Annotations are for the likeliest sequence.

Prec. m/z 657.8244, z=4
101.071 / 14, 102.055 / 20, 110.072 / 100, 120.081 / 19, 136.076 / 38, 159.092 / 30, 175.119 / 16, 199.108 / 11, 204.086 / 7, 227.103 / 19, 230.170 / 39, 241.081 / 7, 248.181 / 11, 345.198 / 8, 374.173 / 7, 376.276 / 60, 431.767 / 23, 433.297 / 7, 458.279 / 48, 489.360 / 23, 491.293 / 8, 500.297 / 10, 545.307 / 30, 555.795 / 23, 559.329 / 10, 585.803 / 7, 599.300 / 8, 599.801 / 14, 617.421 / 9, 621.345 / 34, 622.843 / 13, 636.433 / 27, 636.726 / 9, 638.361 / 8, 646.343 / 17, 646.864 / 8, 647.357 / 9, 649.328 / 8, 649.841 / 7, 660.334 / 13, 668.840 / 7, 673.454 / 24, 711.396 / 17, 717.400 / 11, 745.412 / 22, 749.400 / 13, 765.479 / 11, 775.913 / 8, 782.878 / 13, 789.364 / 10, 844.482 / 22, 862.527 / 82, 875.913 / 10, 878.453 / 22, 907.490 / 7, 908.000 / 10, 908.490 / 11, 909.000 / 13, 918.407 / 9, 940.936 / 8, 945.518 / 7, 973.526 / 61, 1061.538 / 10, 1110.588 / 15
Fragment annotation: b2 (458.279), tag ion (230.170), Y immonium (136.076), b3 (621.345), W immonium (159.092), y5 (545.307), b5 (878.453), E immonium (102.055), b7 2+ (711.396), y1 (175.119), Q immonium (101.071), y11 2+ (782.878), b4 (749.400), y6 (660.334), y7 (789.364), y12 2+ (875.913), y8 (918.407), b1 (345.198), b8 2+ (775.913)
Possible sequences:
1. [TMT6plex]-DLYQEWK[TMT6plex]EC[Carbamidomethyl]EEDSPVSR: 99%
Chemical formula: C108[13C]8H176N26[15N]2O39S; Share of listed intensity explained: 33%; Cleavages seen: 13 of 16; Protein's organism: Rattus norvegicus; Observed mass: 2627.268 Da; Order not fixed by the main ion series: S13-S16

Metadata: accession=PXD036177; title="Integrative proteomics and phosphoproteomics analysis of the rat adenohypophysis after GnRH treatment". Species: Rattus norvegicus. The sample: material: adenohypophysis; multiplexed conditions: negative control and GnRH (gonadorelin) treated. The protease used was trypsin. Acquisition: HCD on Q Exactive HF.